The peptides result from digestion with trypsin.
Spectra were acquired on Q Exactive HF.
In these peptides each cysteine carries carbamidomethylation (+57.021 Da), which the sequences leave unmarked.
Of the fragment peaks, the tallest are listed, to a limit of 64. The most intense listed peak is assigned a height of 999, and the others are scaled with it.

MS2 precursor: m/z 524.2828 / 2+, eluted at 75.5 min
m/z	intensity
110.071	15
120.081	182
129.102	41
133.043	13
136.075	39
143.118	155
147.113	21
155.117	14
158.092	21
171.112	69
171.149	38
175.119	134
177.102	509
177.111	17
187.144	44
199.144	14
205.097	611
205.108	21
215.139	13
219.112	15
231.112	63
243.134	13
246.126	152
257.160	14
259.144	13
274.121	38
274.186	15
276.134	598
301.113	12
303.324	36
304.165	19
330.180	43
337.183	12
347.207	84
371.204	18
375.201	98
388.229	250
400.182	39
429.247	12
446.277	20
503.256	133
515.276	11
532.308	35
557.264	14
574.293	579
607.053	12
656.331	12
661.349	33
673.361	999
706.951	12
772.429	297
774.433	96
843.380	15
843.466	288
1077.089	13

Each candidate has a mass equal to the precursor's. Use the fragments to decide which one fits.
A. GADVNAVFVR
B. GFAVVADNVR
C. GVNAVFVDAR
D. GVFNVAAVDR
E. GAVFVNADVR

B, i.e. GFAVVADNVR.

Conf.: high, 99%
Identified fragments: 175.12 = y1 +R, 274.19 = y2 +V, 388.23 = y3 +N, 503.26 = y4 +D, 574.29 = y5 +A, 673.36 = y6 +V, 337.18 = y6^2, 772.43 = y7 +V, 843.47 = y8 +A, 205.10 = b2 +GF, 276.13 = b3 +A, 375.20 = b4 +V, 158.09 = y1-NH3, 257.16 = y2-NH3, 371.20 = y3-NH3, 557.26 = y5-NH3, 656.33 = y6-NH3, 177.10 = a2, 347.21 = a4, 515.28 = parent-H2O^2, 143.12 = internal AV-CO, 171.11 = internal AV, 171.15 = internal VV-CO, 199.14 = internal VV, 219.11 = internal FA, 301.11 = internal ADN, 400.18 = internal VADN, 120.08 = imm(F)